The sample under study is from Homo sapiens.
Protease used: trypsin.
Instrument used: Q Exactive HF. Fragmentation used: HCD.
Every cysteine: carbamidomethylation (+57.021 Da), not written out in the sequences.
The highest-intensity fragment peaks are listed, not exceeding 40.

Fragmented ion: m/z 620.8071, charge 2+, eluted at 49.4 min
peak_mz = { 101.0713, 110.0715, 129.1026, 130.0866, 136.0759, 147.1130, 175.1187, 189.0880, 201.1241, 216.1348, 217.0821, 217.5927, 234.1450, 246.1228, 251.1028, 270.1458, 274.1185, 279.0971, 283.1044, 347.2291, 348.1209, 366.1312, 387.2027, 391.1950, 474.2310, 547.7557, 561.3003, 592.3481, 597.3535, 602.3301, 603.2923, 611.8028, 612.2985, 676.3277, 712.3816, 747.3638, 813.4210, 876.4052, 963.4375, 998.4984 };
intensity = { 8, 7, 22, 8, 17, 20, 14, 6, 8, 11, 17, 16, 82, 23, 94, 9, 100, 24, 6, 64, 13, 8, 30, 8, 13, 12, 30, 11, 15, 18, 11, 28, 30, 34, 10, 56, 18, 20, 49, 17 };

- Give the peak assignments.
  a1 101.07 | y1-H2O 129.10 | y1-NH3 130.09 | y1 147.11 | b3-NH3 283.10 | b9++ 547.76 | y4 597.35 | p-H2O++ 611.80 | p-NH3++ 612.30 | y5 712.38 | y6 813.42 | y8 998.50

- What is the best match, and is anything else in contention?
  QNGQTDFFRK (99%)
Likely interfering peptide: DYSEADGLSER, charge 2, m/z 621.27; its peaks: y1 175.12 | b2 279.10 | b3 366.13 | y3 391.20 | y5 561.30 | y6 676.33 | y7 747.36 | y8 876.41 | y9 963.44